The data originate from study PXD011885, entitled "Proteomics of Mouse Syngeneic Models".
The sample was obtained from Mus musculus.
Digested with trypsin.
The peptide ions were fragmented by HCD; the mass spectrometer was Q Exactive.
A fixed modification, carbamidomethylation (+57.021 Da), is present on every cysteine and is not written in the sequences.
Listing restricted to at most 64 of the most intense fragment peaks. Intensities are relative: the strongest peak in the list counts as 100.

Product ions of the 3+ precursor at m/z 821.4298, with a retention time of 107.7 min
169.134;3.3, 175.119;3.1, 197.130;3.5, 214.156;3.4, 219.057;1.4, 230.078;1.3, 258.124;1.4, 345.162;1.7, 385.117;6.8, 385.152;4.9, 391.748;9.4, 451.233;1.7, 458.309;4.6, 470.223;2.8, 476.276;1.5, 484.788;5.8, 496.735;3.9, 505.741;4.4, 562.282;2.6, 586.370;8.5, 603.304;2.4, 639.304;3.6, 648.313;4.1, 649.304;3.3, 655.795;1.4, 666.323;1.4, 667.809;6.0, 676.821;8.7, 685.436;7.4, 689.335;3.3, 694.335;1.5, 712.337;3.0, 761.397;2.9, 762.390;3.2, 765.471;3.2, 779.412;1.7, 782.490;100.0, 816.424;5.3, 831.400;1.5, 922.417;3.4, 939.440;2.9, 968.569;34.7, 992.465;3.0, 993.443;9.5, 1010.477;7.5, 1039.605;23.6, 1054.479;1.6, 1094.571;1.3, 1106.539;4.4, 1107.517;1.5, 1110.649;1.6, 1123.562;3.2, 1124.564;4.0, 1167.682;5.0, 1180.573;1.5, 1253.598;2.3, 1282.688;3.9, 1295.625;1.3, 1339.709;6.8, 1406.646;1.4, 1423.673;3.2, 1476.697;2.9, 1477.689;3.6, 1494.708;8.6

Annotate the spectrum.
175.119 y1 | 458.309 y4 | 586.370 y5 | 685.436 y6 | 782.490 y7 | 391.748 y7 2+ | 968.569 y8 | 484.788 y8 2+ | 1039.605 y9 | 1110.649 y10 | 1167.682 y11 | 1282.688 y12 | 1339.709 y13 | 666.323 b6 | 779.412 b7 | 939.440 b8 | 470.223 b8 2+ | 1010.477 b9 | 505.741 b9 2+ | 1123.562 b10 | 562.282 b10 2+ | 1180.573 b11 | 1295.625 b12 | 648.313 b12 2+ | 676.821 b13 2+ | 1423.673 b14 | 712.337 b14 2+ | 1494.708 b15 | 765.471 y7-NH3 | 476.276 y8-NH3 2+ | 649.304 b6-NH3 | 761.397 b7-H2O | 762.390 b7-NH3 | 922.417 b8-NH3 | 992.465 b9-H2O | 993.443 b9-NH3 | 496.735 b9-H2O 2+ | 1106.539 b10-NH3 | 639.304 b12-H2O 2+ | 667.809 b13-H2O 2+ | 1406.646 b14-NH3 | 1476.697 b15-H2O | 1477.689 b15-NH3 | 214.156 a2 | 169.134 internal PV-CO | 197.130 internal PV | 230.078 internal GDG | 258.124 internal AW | 345.162 internal ICA | 1124.564 b10 isotope

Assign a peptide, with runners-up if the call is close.
QIEGHTICALGDGAAWPVQGLIR
ID confidence: 0.99

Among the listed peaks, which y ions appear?
y1, y4, y5, y6, y7, y8, y9, y10, y11, y12 and y13.

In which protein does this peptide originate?
NADH dehydrogenase [ubiquinone] flavoprotein 1, mitochondrial (Ndufv1, Q91YT0), residues 418 to 440.